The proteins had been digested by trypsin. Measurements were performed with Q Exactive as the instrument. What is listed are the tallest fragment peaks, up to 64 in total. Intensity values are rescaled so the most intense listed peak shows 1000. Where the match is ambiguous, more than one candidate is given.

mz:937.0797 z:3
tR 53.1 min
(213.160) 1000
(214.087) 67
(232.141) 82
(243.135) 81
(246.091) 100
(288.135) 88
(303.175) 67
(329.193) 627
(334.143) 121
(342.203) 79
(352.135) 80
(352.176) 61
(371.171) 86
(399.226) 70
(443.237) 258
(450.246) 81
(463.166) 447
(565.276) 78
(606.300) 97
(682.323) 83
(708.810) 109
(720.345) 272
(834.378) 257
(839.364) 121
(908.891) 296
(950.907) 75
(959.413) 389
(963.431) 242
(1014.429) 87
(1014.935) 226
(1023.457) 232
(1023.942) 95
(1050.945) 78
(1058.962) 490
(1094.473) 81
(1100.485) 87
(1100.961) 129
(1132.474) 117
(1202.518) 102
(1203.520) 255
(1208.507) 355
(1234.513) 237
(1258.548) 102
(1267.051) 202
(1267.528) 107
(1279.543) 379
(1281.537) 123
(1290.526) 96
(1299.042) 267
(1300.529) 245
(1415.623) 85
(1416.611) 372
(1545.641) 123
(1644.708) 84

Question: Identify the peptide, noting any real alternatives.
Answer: VIEGFM[Oxidation]AQTGDVEHANMENNYNPGR - 0.99

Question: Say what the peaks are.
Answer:
232.141: y(2)
329.193: y(3)
443.237: y(4)
606.300: y(5)
720.345: y(6)
834.378: y(7)
963.431: y(8)
1094.473: y(9)
1208.507: y(10)
1279.543: y(11)
1416.611: y(12)
708.810: y(12) 2+
1545.641: y(13)
1644.708: y(14)
908.891: y(16) 2+
959.413: y(17) 2+
1058.962: y(19) 2+
1132.474: y(20) 2+
1234.513: y(22) 2+
1299.042: y(23) 2+
213.160: b(2)
342.203: b(3)
399.226: b(4)
950.907: y(17)-NH3 2+
1014.429: y(18)-H2O 2+
1014.935: y(18)-NH3 2+
1100.485: y(20)-CH4SO 2+
1202.518: y(22)-CH4SO 2+
1267.051: y(23)-CH4SO 2+
1290.526: y(23)-NH3 2+
243.135: internal IE
246.091: internal NM
334.143: internal EGF
352.135: internal GFM[Oxidation]

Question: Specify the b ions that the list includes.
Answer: b2, b3 and b4.

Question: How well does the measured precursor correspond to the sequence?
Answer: Using the theoretical m/z of 937.0817, one obtains an error of -2.1 ppm.

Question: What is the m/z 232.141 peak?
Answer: The ion y(2) gives the peak at m/z 232.141; it corresponds to the last 2 residues (GR), charge 1+.

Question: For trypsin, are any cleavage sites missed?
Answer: None present.